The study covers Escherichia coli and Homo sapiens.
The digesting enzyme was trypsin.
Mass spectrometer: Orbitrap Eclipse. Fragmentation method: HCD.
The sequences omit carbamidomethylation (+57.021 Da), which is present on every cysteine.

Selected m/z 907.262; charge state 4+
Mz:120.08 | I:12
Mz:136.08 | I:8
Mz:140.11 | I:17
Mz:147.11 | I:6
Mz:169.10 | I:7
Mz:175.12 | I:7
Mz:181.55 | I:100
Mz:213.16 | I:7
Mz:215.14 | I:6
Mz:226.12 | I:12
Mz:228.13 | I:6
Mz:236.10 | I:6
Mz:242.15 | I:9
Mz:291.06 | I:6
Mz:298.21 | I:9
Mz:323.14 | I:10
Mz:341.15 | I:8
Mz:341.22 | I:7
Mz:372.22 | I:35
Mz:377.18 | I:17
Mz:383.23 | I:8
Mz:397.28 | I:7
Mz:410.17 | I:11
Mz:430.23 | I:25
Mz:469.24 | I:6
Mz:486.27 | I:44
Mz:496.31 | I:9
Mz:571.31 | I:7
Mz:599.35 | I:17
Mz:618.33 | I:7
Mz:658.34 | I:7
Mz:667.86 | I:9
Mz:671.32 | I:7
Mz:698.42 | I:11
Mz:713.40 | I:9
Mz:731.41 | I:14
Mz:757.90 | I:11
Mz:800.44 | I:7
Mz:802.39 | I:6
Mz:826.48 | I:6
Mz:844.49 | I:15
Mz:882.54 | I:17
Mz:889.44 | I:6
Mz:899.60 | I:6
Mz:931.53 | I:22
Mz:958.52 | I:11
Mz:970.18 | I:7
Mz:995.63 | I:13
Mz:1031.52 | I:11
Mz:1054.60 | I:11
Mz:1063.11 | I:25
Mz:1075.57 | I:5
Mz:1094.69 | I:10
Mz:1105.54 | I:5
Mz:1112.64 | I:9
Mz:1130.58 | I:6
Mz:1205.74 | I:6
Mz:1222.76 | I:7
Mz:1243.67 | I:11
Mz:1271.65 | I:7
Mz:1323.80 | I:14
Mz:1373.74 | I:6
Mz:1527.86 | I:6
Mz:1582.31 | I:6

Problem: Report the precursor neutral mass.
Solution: The calculation (m/z − 1.00728) × 4 returns 3625.019 Da.

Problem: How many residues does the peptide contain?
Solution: Length: 33 residues.

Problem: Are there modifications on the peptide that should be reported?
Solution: Yes, this peptide has propionylation on K27.

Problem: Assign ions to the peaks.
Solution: {"y1": 147.11, "y3": 372.22, "y4": 486.27, "y5": 599.35, "y6": 698.42, "y7": 882.54, "y8": 995.63, "y9": 1094.69, "y10": 1222.76, "y11": 1323.80, "y19^2": 1063.11, "y20^2": 1112.64, "b3": 377.18, "b5": 618.33, "b6": 731.41, "b7": 844.49, "b8": 931.53, "y4-NH3": 469.24, "y19-NH3^2": 1054.60, "b6-H2O": 713.40, "b7-H2O": 826.48, "b12-H2O": 1271.65, "int PA": 169.10, "int IV": 213.16, "int TI": 215.14, "int PQ": 226.12, "int QV": 228.13, "int QL": 242.15, "int IK(prop)": 298.21, "int QVI": 341.22, "int VIK(prop)": 397.28, "int PSSSIV": 571.31, "imm(F)": 120.08}

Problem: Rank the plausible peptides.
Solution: TFQLQLLSPSSSIVPAFNTGTITQVIK(prop)VLNPQK (prob. 90%)

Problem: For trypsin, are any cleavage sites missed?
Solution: Missed sites: 0.

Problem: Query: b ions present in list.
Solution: b3, b5, b6, b7 and b8.